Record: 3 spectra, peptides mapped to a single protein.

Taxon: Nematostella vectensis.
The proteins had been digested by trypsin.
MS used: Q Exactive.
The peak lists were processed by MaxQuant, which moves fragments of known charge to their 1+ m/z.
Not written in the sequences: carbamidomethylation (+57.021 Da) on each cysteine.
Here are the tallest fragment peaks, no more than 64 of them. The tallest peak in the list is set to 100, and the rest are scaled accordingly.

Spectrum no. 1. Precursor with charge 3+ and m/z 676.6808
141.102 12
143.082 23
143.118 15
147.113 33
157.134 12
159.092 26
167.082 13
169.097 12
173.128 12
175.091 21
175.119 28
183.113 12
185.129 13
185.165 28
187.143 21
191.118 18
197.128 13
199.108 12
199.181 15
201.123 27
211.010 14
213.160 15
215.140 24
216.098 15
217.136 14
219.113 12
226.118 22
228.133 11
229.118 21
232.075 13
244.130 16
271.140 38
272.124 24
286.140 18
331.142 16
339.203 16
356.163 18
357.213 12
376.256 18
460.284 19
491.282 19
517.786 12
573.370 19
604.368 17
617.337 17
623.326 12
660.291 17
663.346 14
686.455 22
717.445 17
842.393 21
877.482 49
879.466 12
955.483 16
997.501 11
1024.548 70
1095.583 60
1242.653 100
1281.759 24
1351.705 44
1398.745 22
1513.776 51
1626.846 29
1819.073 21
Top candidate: AAQMLDGVFAFCIIDTKK
Assignment confidence: 0.99
Also possible: none
Matched peaks:
143.082	b2
147.113	y1
271.140	b3
272.124	int(DGV)
286.140	int(LDG)
331.142	int(AQM)
376.256	y3
491.282	y4
604.368	y5
717.445	y6
877.482	y7
1024.548	y8
1095.583	y9
1242.653	y10
1398.745	y12
1513.776	y13
1626.846	y14

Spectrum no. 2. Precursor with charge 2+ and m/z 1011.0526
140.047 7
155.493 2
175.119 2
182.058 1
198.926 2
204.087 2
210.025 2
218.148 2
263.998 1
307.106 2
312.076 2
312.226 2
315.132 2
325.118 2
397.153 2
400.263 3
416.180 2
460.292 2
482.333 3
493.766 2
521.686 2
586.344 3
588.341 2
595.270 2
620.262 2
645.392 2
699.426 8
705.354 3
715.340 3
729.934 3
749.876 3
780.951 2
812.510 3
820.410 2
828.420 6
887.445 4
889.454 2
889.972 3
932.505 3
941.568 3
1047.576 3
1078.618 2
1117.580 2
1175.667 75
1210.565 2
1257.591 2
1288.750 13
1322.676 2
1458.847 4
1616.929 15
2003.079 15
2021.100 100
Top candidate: AAFDGTGLLPHEILWRPK
Assignment confidence: 0.99
Also possible: none
Matched peaks:
400.263	y3
586.344	y4
588.341	y9++
620.262	b7
699.426	y5
715.340	b8-H2O
729.934	y12++
812.510	y6
828.420	b9-H2O
941.568	y7
1078.618	y8
1175.667	y9
1288.750	y10
1322.676	b13
1458.847	y12
1616.929	y14
2021.100	parent

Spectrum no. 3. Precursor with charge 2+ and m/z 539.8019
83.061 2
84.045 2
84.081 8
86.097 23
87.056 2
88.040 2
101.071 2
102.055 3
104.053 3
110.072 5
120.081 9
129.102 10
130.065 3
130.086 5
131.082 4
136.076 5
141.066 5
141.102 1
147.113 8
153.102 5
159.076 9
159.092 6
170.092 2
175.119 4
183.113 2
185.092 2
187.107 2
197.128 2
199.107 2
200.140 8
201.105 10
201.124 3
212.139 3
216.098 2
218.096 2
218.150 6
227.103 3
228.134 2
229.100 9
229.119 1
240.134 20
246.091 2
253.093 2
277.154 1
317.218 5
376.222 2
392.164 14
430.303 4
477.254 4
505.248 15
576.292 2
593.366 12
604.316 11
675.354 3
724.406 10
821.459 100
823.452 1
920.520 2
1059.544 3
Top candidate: ASVPMYLVAK
Assignment confidence: 0.99
Also possible: none
Matched peaks:
84.081	immonium K-NH3
86.097	immonium L/I
104.053	immonium M
129.102	y1-H2O
130.086	y1-NH3
131.082	a2
136.076	immonium Y
141.066	b2-H2O
147.113	y1
159.076	b2
187.107	int(SV)
197.128	int(VP)
200.140	y2-H2O
201.105	int(PM-CO)
201.124	y2-NH3
218.150	y2
229.100	int(PM)
240.134	b3-H2O
277.154	int(YL)
317.218	y3
376.222	int(YLV)
392.164	int(PMY)
430.303	y4
505.248	int(PMYL)
593.366	y5
604.316	int(PMYLV)
675.354	int(PMYLVA)
724.406	y6
821.459	y7
920.520	y8

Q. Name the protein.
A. Asparagine synthetase [glutamine-hydrolyzing] (NEMVEDRAFT_v1g163815, A7RXD3).

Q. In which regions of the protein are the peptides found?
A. AAQMLDGVFAFCIIDTKK (112-129), ASVPMYLVAK (338-347), AAFDGTGLLPHEILWRPK (447-464).

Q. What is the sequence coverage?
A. They cover 46 of 555 residues (8%).